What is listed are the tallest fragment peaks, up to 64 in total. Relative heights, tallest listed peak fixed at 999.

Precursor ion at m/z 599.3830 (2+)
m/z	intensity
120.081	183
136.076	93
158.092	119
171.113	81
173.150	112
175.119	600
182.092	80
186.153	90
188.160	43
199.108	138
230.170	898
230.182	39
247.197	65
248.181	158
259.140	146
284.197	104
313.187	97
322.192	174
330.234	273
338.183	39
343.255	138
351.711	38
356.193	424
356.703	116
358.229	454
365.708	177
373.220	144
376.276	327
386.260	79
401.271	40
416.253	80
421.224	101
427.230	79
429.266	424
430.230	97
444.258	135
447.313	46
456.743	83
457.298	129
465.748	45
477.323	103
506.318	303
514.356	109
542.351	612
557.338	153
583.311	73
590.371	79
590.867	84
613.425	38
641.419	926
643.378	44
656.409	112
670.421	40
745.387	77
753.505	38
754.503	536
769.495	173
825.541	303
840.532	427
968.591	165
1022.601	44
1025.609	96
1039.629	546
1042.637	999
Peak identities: 641.419 (b4) | 230.170 (cleaved tag) | 542.351 (b3) | 175.119 (y1) | 754.503 (b5) | 358.229 (b1) | 840.532 (y8) | 356.193 (y3-NH3) | 429.266 (b2) | 825.541 (b6) | 330.234 (a1) | 769.495 (y7) | 557.338 (y5) | 259.140 (y2-NH3) | 373.220 (y3) | 199.108 (internal PT) | 444.258 (y4) | 158.092 (y1-NH3) | 656.409 (y6) | 514.356 (a3) | 284.197 (internal ALV) | 590.867 (parent-NH3++) | 171.113 (internal PT-CO) | 590.371 (parent-H2O++) | 427.230 (y4-NH3) | 401.271 (a2) | 613.425 (a4)
Match: [TMT6plex]-QALVLAPTR
ID confidence: fairly confident
Mods: a TMT 6/10/11-plex tag on the N-terminus; Formula: C51[13C]4H97N14[15N]O14; Mass error: +5.9 ppm; Matched intensity: 60%; Backbone bonds with an ion: 7 of 8; Termini: one end was not made by the enzyme

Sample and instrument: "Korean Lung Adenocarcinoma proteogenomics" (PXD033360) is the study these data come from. Origin (species): Homo sapiens. Recorded for this sample: material: lung tissue; clinical group: never-smoker lung adenocarcinoma without EGFR or ALK alteration; extract: tryptic peptides, high-pH reversed-phase fraction, global proteome; fraction: 12. Digestion of the proteins employed trypsin. MS2 spectra: HCD, acquired on Q Exactive.